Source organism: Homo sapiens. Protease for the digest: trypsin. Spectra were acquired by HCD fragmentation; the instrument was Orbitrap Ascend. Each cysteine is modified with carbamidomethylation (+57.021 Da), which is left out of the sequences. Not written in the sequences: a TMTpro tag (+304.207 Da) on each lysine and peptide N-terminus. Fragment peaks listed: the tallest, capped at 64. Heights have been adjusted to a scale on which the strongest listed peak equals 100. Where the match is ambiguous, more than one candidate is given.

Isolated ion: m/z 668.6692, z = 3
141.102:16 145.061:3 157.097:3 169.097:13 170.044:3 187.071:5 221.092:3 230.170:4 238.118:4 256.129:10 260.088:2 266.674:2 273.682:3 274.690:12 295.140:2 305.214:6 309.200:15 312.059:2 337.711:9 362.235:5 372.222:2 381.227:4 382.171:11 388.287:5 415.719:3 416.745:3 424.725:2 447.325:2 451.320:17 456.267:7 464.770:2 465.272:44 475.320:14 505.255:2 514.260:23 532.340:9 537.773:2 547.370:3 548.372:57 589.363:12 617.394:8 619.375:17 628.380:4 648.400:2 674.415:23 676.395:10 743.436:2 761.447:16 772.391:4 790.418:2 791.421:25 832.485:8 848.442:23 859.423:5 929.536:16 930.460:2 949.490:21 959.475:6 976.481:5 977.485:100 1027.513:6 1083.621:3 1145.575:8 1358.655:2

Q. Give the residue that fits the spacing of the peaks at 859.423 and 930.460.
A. The interval measures 71.037 and matches alanine (A), residue mass 71.037.

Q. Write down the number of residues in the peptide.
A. It contains 15 residues.

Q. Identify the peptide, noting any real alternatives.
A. GLGGSDGEPASGS[Phospho]PK
Probability: 0.99

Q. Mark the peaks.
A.
ion	m/z
b8	977.485
y2	548.372
y7-H3PO4++	465.272
b6	791.421
b7	848.442
y7++	514.260
y4-H3PO4	674.415
a8	949.490
y1	451.320
y7-H3PO4	929.536
PA-CO internal	141.102
y5-H3PO4	761.447
y3-H3PO4++	309.200
b2	475.320
PA internal	169.097
y2++	274.690
b4	589.363
PAS internal	256.129
b5	676.395
b3	532.340
y4-H3PO4++	337.711
y3-H3PO4	617.394
y6-H3PO4	832.485
b10	1145.575
b8-H2O	959.475
cleaved tag	305.214
y7	1027.513
b1	362.235
y5	859.423
GE internal	187.071
y5-H3PO4++	381.227
y4	772.391
PAS-H2O internal	238.118
y6-H3PO4++	416.745
GS internal	145.061
b13-H3PO4	1358.655
y7-H2O++	505.255
SGS[Phospho] internal	312.059
GSD internal	260.088
y6	930.460
a2	447.325
a5	648.400

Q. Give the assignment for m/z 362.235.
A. m/z 362.235 = b1; the first residue (G), charge 1+.

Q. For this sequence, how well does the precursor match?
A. That is an error of 0.0 ppm, since the calculated m/z is 668.6692.

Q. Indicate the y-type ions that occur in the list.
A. y1, y2, y4, y5, y6 and y7.

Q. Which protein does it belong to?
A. Pecanex-like protein 3 (PCNX3, Q9H6A9), residues 1943 to 1957.